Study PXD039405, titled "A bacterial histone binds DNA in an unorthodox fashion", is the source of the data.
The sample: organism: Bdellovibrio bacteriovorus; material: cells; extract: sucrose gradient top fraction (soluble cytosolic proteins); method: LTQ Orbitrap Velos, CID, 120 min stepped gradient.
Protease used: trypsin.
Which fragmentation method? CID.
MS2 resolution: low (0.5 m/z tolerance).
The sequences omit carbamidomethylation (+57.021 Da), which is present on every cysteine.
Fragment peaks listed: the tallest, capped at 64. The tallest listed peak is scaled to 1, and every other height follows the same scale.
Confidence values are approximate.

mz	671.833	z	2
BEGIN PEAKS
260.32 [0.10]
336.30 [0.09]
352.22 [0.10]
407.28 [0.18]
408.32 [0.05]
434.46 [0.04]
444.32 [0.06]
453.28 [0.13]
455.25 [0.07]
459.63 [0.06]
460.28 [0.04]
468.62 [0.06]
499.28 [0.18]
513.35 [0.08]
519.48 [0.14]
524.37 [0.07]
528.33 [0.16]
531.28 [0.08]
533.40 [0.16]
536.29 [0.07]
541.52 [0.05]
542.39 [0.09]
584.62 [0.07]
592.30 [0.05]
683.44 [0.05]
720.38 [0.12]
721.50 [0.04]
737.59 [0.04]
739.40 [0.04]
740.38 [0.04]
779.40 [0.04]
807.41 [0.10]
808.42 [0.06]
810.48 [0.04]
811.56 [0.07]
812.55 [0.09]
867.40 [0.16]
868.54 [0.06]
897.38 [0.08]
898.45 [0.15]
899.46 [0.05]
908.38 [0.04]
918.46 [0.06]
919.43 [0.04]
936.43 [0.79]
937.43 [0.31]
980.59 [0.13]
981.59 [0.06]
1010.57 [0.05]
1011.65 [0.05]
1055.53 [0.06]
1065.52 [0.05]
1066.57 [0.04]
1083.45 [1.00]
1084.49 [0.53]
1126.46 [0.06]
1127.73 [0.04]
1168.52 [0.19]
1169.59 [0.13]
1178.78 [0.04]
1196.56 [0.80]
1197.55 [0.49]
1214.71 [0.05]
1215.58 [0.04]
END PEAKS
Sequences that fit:
1) SETGREFEFIK (prob. 99%)
Calculated mass: 1341.6565 Da
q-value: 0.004
Neutral mass: 1341.651 Da
Order taken from the database: S1-R5
Identified fragments: 1083.45 = b9; 1196.56 = b10; 936.43 = b8; 1084.49 = b9 isotope; 1197.55 = b10 isotope; 937.43 = b8 isotope; 407.28 = y3; 807.41 = b7; 260.32 = y2; 812.55 = y6; 542.39 = b9++; 513.35 = y8++ or b5-H2O; 531.28 = b5; 536.29 = y4; 1055.53 = a9; 808.42 = b7 isotope; 918.46 = b8-H2O; 1065.52 = b9-H2O; 683.44 = y5; 408.32 = y3 isotope; 908.38 = a8; 779.40 = a7